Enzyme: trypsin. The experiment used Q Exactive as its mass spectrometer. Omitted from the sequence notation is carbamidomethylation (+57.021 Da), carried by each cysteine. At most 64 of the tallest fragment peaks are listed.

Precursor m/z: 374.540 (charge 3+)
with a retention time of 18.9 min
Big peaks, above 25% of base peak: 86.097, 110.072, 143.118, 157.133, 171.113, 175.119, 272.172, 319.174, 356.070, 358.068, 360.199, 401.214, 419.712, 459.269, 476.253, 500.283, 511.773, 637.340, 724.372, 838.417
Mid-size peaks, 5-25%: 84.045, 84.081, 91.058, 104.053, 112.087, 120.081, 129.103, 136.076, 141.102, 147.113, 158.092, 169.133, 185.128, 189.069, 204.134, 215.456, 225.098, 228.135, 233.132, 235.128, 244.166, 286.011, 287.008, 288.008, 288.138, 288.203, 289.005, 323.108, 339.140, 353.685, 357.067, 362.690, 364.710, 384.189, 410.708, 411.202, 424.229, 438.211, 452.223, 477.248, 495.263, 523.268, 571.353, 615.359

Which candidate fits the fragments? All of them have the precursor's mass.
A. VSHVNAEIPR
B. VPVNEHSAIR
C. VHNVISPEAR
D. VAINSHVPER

D fits best.

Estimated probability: 99%
Peak labels:
175.12,y1 +R
401.21,y3 +PE
500.28,y4 +V
637.34,y5 +H
319.17,y5++
724.37,y6 +S
362.69,y6++
838.42,y7 +N
419.71,y7++
476.25,y8++ +I
511.77,y9++ +A
171.11,b2 +VA
158.09,y1-NH3
384.19,y3-NH3
353.69,y6-H2O++
410.71,y7-H2O++
411.20,y7-NH3++
143.12,a2
157.13,int. AI-CO
185.13,int. AI
225.10,int. SH
228.14,int. IN
339.14,int. NSH
438.21,int. NSHV
452.22,int. INSH
84.05,imm(E-H2O)
86.10,imm(L/I)
110.07,imm(H)
112.09,imm(R-NH3)